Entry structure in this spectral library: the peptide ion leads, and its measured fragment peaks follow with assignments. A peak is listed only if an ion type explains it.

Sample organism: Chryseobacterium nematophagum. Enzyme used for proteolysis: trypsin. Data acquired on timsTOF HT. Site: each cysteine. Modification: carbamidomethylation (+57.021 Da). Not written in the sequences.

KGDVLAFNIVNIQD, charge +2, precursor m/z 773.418
- 244.093 : 13 (y(2)-H2O)
- 245.075 : 7 (y(2)-NH3)
- 262.104 : 16 (y(2))
- 327.205 : 7 (int NIV)
- 356.194 : 11 (int NIQ)
- 358.160 : 8 (y(3)-NH3)
- 400.216 : 5 (b(4))
- 472.207 : 7 (y(4)-NH3)
- 485.308 : 4 (a(5))
- 489.236 : 6 (y(4))
- 513.304 : 23 (b(5))
- 571.280 : 4 (y(5)-NH3)
- 584.338 : 20 (b(6))
- 586.332 : 20 (b(11)(2+))
- 588.296 : 7 (y(5))
- 642.867 : 20 (b(12)(2+))
- 684.367 : 7 (y(6)-NH3)
- 698.382 : 5 (b(13)-NH3(2+))
- 701.381 : 6 (y(6))
- 731.410 : 38 (b(7))
- 764.909 : 19 (precursor-NH3(2+))
- 828.437 : 7 (b(8)-NH3)
- 845.451 : 73 (b(8))
- 958.538 : 100 (b(9))
- 1039.592 : 4 (b(10)-H2O)
- 1040.591 : 4 (b(10)-NH3)
- 1057.603 : 74 (b(10))
- 1154.623 : 14 (b(11)-NH3)
- 1171.649 : 26 (b(11))
- 1256.743 : 3 (a(12))
- 1257.746 : 4 (a(12) M+1)
- 1284.737 : 45 (b(12))
Est. probability: 99%

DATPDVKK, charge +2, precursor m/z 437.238
- 275.206 : 2 (y(2))
- 288.120 : 5 (b(3))
- 374.275 : 5 (y(3))
- 413.203 : 1 (int TPDV)
- 440.249 : 8 (int PDVK)
- 489.299 : 13 (y(4))
- 568.346 : 4 (y(5)-H2O)
- 569.331 : 1 (y(5)-NH3)
- 581.265 : 2 (b(6)-H2O)
- 586.357 : 100 (y(5))
- 669.393 : 5 (y(6)-H2O)
- 687.404 : 44 (y(6))
- 709.353 : 1 (b(7)-H2O)
- 758.445 : 2 (y(7))
Est. probability: 99%

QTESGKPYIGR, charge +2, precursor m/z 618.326
- 230.116 : 3 (b(2))
- 341.146 : 5 (b(3)-H2O)
- 342.128 : 3 (b(3)-NH3)
- 345.226 : 3 (y(3))
- 359.157 : 2 (b(3))
- 428.176 : 3 (b(4)-H2O)
- 439.250 : 5 (y(8)(2+))
- 439.748 : 5 (y(8)(2+) M+1)
- 508.289 : 6 (y(4))
- 545.289 : 5 (y(10)-H2O(2+))
- 605.341 : 100 (y(5))
- 609.320 : 87 (precursor-H2O(2+))
- 613.298 : 5 (b(6)-H2O)
- 631.303 : 3 (b(6))
- 711.341 : 2 (b(7)-NH3)
- 733.440 : 8 (y(6))
- 790.460 : 24 (y(7))
- 877.491 : 32 (y(8))
- 1006.532 : 18 (y(9))
- 1107.586 : 17 (y(10))
- 1235.634 : 87 (precursor)
Est. probability: 99%